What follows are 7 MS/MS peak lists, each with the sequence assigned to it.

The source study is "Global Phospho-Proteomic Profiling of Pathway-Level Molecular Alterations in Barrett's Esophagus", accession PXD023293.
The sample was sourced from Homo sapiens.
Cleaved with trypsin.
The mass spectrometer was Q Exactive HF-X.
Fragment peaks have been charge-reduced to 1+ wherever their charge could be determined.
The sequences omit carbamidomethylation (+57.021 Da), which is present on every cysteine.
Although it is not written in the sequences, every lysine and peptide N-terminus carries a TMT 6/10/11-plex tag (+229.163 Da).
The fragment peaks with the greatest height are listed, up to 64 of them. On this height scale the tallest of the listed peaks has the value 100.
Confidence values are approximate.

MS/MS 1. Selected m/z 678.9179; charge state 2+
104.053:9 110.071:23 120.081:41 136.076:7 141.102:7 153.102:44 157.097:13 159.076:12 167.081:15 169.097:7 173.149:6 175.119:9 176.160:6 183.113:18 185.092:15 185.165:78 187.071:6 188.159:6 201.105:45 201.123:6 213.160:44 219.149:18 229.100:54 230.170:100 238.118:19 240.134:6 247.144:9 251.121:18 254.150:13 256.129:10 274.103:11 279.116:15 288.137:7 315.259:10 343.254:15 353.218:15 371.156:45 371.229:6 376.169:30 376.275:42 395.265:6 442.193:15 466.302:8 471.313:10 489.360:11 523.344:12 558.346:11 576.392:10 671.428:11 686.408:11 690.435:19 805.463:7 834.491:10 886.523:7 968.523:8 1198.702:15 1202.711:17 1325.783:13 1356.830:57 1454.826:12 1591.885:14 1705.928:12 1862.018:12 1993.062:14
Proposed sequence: LQSLYFK
Estimated confidence: near certain, 99%
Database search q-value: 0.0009; Measured neutral mass: 1355.821 Da; Residues the ladder does not order: none
Identified fragments:
104.053 9 unassigned
110.071 23 unassigned
120.081 41 Imm-F
136.076 7 Imm-Y
141.102 7 unassigned
153.102 44 unassigned
157.097 13 unassigned
159.076 12 unassigned
167.081 15 unassigned
169.097 7 unassigned
173.149 6 unassigned
175.119 9 unassigned
176.160 6 unassigned
183.113 18 unassigned
185.092 15 unassigned
185.165 78 unassigned
187.071 6 unassigned
188.159 6 unassigned
201.105 45 unassigned
201.123 6 unassigned
213.160 44 unassigned
219.149 18 unassigned
229.100 54 unassigned
230.170 100 cleaved tag
238.118 19 unassigned
240.134 6 unassigned
247.144 9 unassigned
251.121 18 unassigned
254.150 13 unassigned
256.129 10 unassigned
274.103 11 unassigned
279.116 15 unassigned
288.137 7 unassigned
315.259 10 a1
343.254 15 b1
353.218 15 unassigned
371.156 45 unassigned
371.229 6 unassigned
376.169 30 unassigned
376.275 42 y1
395.265 6 unassigned
442.193 15 unassigned
466.302 8 unassigned
471.313 10 b2
489.360 11 unassigned
523.344 12 y2
558.346 11 b3
576.392 10 unassigned
671.428 11 b4
686.408 11 y3
690.435 19 unassigned
805.463 7 unassigned
834.491 10 b5
886.523 7 y5
968.523 8 unassigned
1198.702 15 unassigned
1202.711 17 unassigned
1325.783 13 unassigned
1356.830 57 prec
1454.826 12 unassigned
1591.885 14 unassigned
1705.928 12 unassigned
1862.018 12 unassigned
1993.062 14 unassigned

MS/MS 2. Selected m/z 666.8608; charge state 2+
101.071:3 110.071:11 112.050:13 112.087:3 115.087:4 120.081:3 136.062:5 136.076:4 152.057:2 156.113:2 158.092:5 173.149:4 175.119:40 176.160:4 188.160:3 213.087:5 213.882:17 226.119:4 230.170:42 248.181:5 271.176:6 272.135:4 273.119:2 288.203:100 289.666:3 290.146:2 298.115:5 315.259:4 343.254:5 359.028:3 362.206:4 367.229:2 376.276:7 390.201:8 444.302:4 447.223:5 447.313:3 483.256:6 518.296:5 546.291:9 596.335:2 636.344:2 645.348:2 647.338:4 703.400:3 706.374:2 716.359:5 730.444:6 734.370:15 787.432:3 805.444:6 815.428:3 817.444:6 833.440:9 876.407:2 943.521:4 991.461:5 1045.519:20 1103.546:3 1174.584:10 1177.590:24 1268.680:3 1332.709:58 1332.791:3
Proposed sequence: CGVTSVPDIR
Estimated confidence: near certain, 99%
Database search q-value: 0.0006; Measured neutral mass: 1331.707 Da; Residues the ladder does not order: P7-D8
Identified fragments:
101.071 3 unassigned
110.071 11 unassigned
112.050 13 unassigned
112.087 3 Imm-R-NH3
115.087 4 unassigned
120.081 3 unassigned
136.062 5 unassigned
136.076 4 unassigned
152.057 2 unassigned
156.113 2 unassigned
158.092 5 y1-NH3
173.149 4 unassigned
175.119 40 y1
176.160 4 unassigned
188.160 3 unassigned
213.087 5 internal-PD
213.882 17 unassigned
226.119 4 unassigned
230.170 42 cleaved tag
248.181 5 unassigned
271.176 6 y2-NH3
272.135 4 unassigned
273.119 2 unassigned
288.203 100 y2
289.666 3 unassigned
290.146 2 unassigned
298.115 5 unassigned
315.259 4 unassigned
343.254 5 unassigned
359.028 3 unassigned
362.206 4 a1
367.229 2 unassigned
376.276 7 unassigned
390.201 8 b1
444.302 4 unassigned
447.223 5 b2
447.313 3 unassigned
483.256 6 y4-NH3
518.296 5 a3
546.291 9 b3
596.335 2 unassigned
636.344 2 unassigned
645.348 2 unassigned
647.338 4 b4
703.400 3 unassigned
706.374 2 a5
716.359 5 b5-H2O
730.444 6 unassigned
734.370 15 b5
787.432 3 y7
805.444 6 a6
815.428 3 b6-H2O
817.444 6 unassigned
833.440 9 b6
876.407 2 unassigned
943.521 4 y9
991.461 5 unassigned
1045.519 20 b8
1103.546 3 unassigned
1174.584 10 unassigned
1177.590 24 unassigned
1268.680 3 unassigned
1332.709 58 prec
1332.791 3 unassigned

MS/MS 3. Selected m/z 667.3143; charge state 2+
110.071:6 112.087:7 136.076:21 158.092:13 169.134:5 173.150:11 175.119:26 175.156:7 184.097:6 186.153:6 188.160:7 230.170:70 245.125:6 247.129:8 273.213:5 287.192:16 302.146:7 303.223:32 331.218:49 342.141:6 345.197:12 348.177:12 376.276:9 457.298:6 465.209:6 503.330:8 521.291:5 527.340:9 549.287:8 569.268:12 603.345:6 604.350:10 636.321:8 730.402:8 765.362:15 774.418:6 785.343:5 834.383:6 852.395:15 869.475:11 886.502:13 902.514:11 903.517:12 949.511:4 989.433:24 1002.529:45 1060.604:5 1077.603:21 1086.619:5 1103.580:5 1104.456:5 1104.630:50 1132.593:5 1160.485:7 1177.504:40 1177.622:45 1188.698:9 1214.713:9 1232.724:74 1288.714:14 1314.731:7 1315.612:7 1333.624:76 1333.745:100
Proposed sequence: DGFSESYGSR
Estimated confidence: near certain, 99%
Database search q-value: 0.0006; Measured neutral mass: 1332.614 Da; Residues the ladder does not order: G2-F3, Y7-S9
Identified fragments:
110.071 6 unassigned
112.087 7 Imm-R-NH3
136.076 21 Imm-Y
158.092 13 y1-NH3
169.134 5 unassigned
173.150 11 unassigned
175.119 26 y1
175.156 7 unassigned
184.097 6 unassigned
186.153 6 unassigned
188.160 7 unassigned
230.170 70 cleaved tag
245.125 6 y2-NH3
247.129 8 unassigned
273.213 5 unassigned
287.192 16 unassigned
302.146 7 y3-NH3
303.223 32 unassigned
331.218 49 unassigned
342.141 6 unassigned
345.197 12 b1
348.177 12 unassigned
376.276 9 unassigned
457.298 6 unassigned
465.209 6 y4-NH3
503.330 8 unassigned
521.291 5 a3
527.340 9 unassigned
549.287 8 b3
569.268 12 y5
603.345 6 unassigned
604.350 10 unassigned
636.321 8 b4
730.402 8 unassigned
765.362 15 b5
774.418 6 unassigned
785.343 5 y7
834.383 6 b6-H2O
852.395 15 b6
869.475 11 unassigned
886.502 13 unassigned
902.514 11 unassigned
903.517 12 unassigned
949.511 4 unassigned
989.433 24 y9
1002.529 45 unassigned
1060.604 5 unassigned
1077.603 21 unassigned
1086.619 5 unassigned
1103.580 5 unassigned
1104.456 5 unassigned
1104.630 50 unassigned
1132.593 5 unassigned
1160.485 7 unassigned
1177.504 40 unassigned
1177.622 45 unassigned
1188.698 9 unassigned
1214.713 9 unassigned
1232.724 74 unassigned
1288.714 14 unassigned
1314.731 7 unassigned
1315.612 7 unassigned
1333.624 76 prec
1333.745 100 unassigned

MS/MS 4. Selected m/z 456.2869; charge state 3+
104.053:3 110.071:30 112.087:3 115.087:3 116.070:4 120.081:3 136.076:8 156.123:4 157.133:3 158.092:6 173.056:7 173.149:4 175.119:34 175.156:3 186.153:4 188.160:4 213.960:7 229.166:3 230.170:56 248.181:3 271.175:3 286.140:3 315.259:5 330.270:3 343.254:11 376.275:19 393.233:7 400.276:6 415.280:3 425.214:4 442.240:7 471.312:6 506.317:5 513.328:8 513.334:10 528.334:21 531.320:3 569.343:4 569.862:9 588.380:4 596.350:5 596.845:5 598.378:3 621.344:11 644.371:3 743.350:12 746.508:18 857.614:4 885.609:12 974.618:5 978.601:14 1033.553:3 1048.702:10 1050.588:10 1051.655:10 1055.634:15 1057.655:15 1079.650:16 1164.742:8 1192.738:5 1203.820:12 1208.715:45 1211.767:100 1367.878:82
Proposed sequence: YIDKTIR
Estimated confidence: near certain, 99%
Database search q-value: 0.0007; Measured neutral mass: 1365.839 Da; Residues the ladder does not order: none
Identified fragments:
104.053 3 unassigned
110.071 30 unassigned
112.087 3 Imm-R-NH3
115.087 3 unassigned
116.070 4 unassigned
120.081 3 unassigned
136.076 8 Imm-Y
156.123 4 unassigned
157.133 3 unassigned
158.092 6 y1-NH3
173.056 7 unassigned
173.149 4 unassigned
175.119 34 y1
175.156 3 unassigned
186.153 4 unassigned
188.160 4 unassigned
213.960 7 unassigned
229.166 3 unassigned
230.170 56 cleaved tag
248.181 3 unassigned
271.175 3 y2-NH3
286.140 3 unassigned
315.259 5 unassigned
330.270 3 unassigned
343.254 11 unassigned
376.275 19 unassigned
393.233 7 b1
400.276 6 unassigned
415.280 3 unassigned
425.214 4 unassigned
442.240 7 unassigned
471.312 6 unassigned
506.317 5 b2
513.328 8 unassigned
513.334 10 unassigned
528.334 21 unassigned
531.320 3 b5-H2O^2+
569.343 4 unassigned
569.862 9 unassigned
588.380 4 unassigned
596.350 5 unassigned
596.845 5 unassigned
598.378 3 unassigned
621.344 11 b3
644.371 3 unassigned
743.350 12 unassigned
746.508 18 y4
857.614 4 unassigned
885.609 12 unassigned
974.618 5 y6
978.601 14 b4
1033.553 3 unassigned
1048.702 10 unassigned
1050.588 10 unassigned
1051.655 10 a5
1055.634 15 unassigned
1057.655 15 unassigned
1079.650 16 b5
1164.742 8 a6
1192.738 5 b6
1203.820 12 unassigned
1208.715 45 unassigned
1211.767 100 unassigned
1367.878 82 unassigned

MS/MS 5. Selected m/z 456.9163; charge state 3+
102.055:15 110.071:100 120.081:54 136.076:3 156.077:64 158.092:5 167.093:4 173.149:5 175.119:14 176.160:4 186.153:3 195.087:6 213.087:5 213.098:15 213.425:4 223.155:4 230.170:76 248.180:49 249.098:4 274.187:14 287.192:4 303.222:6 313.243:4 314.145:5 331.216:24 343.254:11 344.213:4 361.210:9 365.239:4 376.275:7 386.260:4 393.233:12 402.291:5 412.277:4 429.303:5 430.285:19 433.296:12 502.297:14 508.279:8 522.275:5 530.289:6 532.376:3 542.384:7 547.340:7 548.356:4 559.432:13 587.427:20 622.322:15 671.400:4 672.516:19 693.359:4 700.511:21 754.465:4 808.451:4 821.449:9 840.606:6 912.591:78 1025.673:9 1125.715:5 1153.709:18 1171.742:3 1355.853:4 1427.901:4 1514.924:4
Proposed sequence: MFNAENGK
Estimated confidence: very likely, 90%
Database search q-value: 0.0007; Measured neutral mass: 1367.727 Da; Residues the ladder does not order: none
Identified fragments:
102.055 15 Imm-E
110.071 100 unassigned
120.081 54 Imm-F
136.076 3 unassigned
156.077 64 unassigned
158.092 5 unassigned
167.093 4 unassigned
173.149 5 unassigned
175.119 14 unassigned
176.160 4 unassigned
186.153 3 unassigned
195.087 6 unassigned
213.087 5 unassigned
213.098 15 unassigned
213.425 4 unassigned
223.155 4 unassigned
230.170 76 cleaved tag
248.180 49 unassigned
249.098 4 unassigned
274.187 14 unassigned
287.192 4 unassigned
303.222 6 unassigned
313.243 4 unassigned
314.145 5 unassigned
331.216 24 unassigned
343.254 11 unassigned
344.213 4 unassigned
361.210 9 b1
365.239 4 unassigned
376.275 7 y1
386.260 4 unassigned
393.233 12 unassigned
402.291 5 unassigned
412.277 4 unassigned
429.303 5 unassigned
430.285 19 unassigned
433.296 12 y2
502.297 14 unassigned
508.279 8 b2
522.275 5 unassigned
530.289 6 unassigned
532.376 3 unassigned
542.384 7 unassigned
547.340 7 y3
548.356 4 unassigned
559.432 13 unassigned
587.427 20 unassigned
622.322 15 b3
671.400 4 unassigned
672.516 19 unassigned
693.359 4 b4
700.511 21 unassigned
754.465 4 unassigned
808.451 4 unassigned
821.449 9 unassigned
840.606 6 unassigned
912.591 78 unassigned
1025.673 9 unassigned
1125.715 5 unassigned
1153.709 18 unassigned
1171.742 3 unassigned
1355.853 4 unassigned
1427.901 4 unassigned
1514.924 4 unassigned

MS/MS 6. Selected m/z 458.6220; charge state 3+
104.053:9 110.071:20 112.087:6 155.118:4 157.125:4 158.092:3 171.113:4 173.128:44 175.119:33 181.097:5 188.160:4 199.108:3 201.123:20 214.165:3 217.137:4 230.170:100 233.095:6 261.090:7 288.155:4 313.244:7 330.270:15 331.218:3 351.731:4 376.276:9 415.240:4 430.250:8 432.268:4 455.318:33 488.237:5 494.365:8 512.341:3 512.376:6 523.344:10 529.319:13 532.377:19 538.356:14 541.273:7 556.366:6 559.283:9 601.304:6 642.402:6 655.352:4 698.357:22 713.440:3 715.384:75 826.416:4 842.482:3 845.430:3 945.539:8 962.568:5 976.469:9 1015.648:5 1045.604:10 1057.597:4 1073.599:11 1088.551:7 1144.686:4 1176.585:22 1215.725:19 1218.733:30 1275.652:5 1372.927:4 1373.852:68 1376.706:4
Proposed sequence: EAVLAEKR
Estimated confidence: very likely, 90%
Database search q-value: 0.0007; Measured neutral mass: 1372.844 Da; Residues the ladder does not order: none
Identified fragments:
104.053 9 unassigned
110.071 20 unassigned
112.087 6 Imm-R-NH3
155.118 4 unassigned
157.125 4 unassigned
158.092 3 y1-NH3
171.113 4 unassigned
173.128 44 unassigned
175.119 33 y1
181.097 5 unassigned
188.160 4 unassigned
199.108 3 unassigned
201.123 20 unassigned
214.165 3 unassigned
217.137 4 unassigned
230.170 100 cleaved tag
233.095 6 unassigned
261.090 7 unassigned
288.155 4 unassigned
313.244 7 unassigned
330.270 15 unassigned
331.218 3 unassigned
351.731 4 unassigned
376.276 9 unassigned
415.240 4 unassigned
430.250 8 b2
432.268 4 unassigned
455.318 33 unassigned
488.237 5 unassigned
494.365 8 unassigned
512.341 3 unassigned
512.376 6 unassigned
523.344 10 unassigned
529.319 13 b3
532.377 19 y2
538.356 14 unassigned
541.273 7 unassigned
556.366 6 unassigned
559.283 9 unassigned
601.304 6 unassigned
642.402 6 b4
655.352 4 unassigned
698.357 22 unassigned
713.440 3 b5
715.384 75 unassigned
826.416 4 unassigned
842.482 3 b6
845.430 3 unassigned
945.539 8 unassigned
962.568 5 unassigned
976.469 9 unassigned
1015.648 5 y7
1045.604 10 unassigned
1057.597 4 unassigned
1073.599 11 unassigned
1088.551 7 unassigned
1144.686 4 unassigned
1176.585 22 unassigned
1215.725 19 unassigned
1218.733 30 unassigned
1275.652 5 unassigned
1372.927 4 unassigned
1373.852 68 prec
1376.706 4 unassigned

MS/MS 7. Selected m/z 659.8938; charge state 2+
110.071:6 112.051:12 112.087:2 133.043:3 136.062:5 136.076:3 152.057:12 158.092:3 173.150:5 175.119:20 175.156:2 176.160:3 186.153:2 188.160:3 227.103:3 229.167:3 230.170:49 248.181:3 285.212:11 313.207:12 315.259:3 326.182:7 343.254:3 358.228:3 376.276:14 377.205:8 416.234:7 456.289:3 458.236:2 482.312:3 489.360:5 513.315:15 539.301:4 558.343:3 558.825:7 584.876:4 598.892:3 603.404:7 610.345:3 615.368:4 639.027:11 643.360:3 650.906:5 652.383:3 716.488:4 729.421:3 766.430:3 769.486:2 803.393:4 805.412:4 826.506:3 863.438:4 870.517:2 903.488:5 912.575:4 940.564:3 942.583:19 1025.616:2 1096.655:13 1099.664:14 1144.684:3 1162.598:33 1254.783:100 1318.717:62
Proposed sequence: M(ox)PEINIK
Estimated confidence: very likely, 90%
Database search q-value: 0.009; Measured neutral mass: 1317.773 Da; Residues the ladder does not order: P2-E3
Identified fragments:
110.071 6 unassigned
112.051 12 unassigned
112.087 2 unassigned
133.043 3 unassigned
136.062 5 unassigned
136.076 3 unassigned
152.057 12 unassigned
158.092 3 unassigned
173.150 5 unassigned
175.119 20 unassigned
175.156 2 unassigned
176.160 3 unassigned
186.153 2 unassigned
188.160 3 unassigned
227.103 3 unassigned
229.167 3 unassigned
230.170 49 cleaved tag
248.181 3 unassigned
285.212 11 unassigned
313.207 12 unassigned
315.259 3 unassigned
326.182 7 unassigned
343.254 3 unassigned
358.228 3 unassigned
376.276 14 y1
377.205 8 b1
416.234 7 unassigned
456.289 3 unassigned
458.236 2 unassigned
482.312 3 unassigned
489.360 5 y2
513.315 15 unassigned
539.301 4 b3-CH4SO
558.343 3 unassigned
558.825 7 unassigned
584.876 4 unassigned
598.892 3 unassigned
603.404 7 y3
610.345 3 unassigned
615.368 4 unassigned
639.027 11 unassigned
643.360 3 unassigned
650.906 5 unassigned
652.383 3 b4-CH4SO
716.488 4 y4
729.421 3 unassigned
766.430 3 b5-CH4SO
769.486 2 unassigned
803.393 4 unassigned
805.412 4 unassigned
826.506 3 unassigned
863.438 4 unassigned
870.517 2 unassigned
903.488 5 unassigned
912.575 4 unassigned
940.564 3 unassigned
942.583 19 y6
1025.616 2 unassigned
1096.655 13 unassigned
1099.664 14 unassigned
1144.684 3 unassigned
1162.598 33 unassigned
1254.783 100 unassigned
1318.717 62 unassigned